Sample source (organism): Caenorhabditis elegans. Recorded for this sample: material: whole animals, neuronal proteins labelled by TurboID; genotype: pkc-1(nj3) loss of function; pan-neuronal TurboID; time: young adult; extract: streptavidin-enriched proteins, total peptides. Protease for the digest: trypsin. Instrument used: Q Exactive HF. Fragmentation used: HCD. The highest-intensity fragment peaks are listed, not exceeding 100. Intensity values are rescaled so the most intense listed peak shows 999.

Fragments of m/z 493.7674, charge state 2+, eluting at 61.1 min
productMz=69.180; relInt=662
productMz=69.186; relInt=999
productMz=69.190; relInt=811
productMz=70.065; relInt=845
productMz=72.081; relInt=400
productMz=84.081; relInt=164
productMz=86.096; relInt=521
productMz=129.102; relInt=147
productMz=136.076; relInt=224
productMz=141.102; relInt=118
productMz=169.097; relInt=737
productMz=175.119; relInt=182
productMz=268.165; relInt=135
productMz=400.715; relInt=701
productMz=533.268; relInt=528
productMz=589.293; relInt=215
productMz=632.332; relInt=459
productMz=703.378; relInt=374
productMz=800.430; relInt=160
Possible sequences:
#1 VSPAVADATR (0.99)
Modified residues: none; Molecular formula: C41H71N13O15; Explained intensity: 54%; Cleavages seen: 5 of 9; Order not shown by the fragments: V1-S2, A6-T9
Labelled peaks: immonium P 70.065 | b2-H2O 169.097 | y8++ 400.715 | y5 533.268 | y6 632.332 | immonium V 72.081 | y7 703.378 | y1 175.119 | y8 800.430 | internal PAV 268.165